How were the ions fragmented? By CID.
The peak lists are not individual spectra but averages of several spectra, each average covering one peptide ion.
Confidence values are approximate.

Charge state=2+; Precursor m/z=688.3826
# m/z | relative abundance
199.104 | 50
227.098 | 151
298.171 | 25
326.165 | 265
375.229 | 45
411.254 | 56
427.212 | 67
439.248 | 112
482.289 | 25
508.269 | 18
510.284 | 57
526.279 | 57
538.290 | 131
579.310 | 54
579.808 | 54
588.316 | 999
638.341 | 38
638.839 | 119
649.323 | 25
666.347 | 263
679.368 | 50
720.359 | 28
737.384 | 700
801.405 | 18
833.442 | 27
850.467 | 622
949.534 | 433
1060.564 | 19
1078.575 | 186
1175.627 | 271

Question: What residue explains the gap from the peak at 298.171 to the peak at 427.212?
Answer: The spacing comes out at 129.041. That corresponds to glutamate (E), residue mass 129.043.

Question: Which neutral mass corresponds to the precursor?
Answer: 1374.751 Da, obtained as 2 × (m/z − 1.00728).

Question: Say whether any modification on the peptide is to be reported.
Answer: Nope.

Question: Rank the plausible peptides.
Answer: {"VTPEVIAQYTVR": "high"}

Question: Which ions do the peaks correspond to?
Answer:
internal-TP	199.104
internal-PE	227.098
b3	298.171
internal-PEV	326.165
y3	375.229
b4	427.212
internal-PEVI	439.248
b5-18	508.269
internal-PEVIA	510.284
b5	526.279
y4	538.290
y10-18^2	579.310
y10-17^2	579.808
y10^2	588.316
internal-PEVIAQ	638.341
y11^2	638.839
y5-17	649.323
y5	666.347
precursor-18^2	679.368
y6-17	720.359
y6	737.384
y7-17	833.442
y7	850.467
y8	949.534
y9-18	1060.564
y9	1078.575
y10	1175.627

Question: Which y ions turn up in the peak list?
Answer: y3, y4, y5, y6, y7, y8, y9, y10 and y11.

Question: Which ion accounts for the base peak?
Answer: m/z 588.316 is assigned as y10^2, that is, the last 10 residues (PEVIAQYTVR), charge 2+.

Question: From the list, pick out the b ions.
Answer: b3, b4 and b5.

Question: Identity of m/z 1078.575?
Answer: The peak at m/z 1078.575 is y9: the last 9 residues (EVIAQYTVR), charge 1+.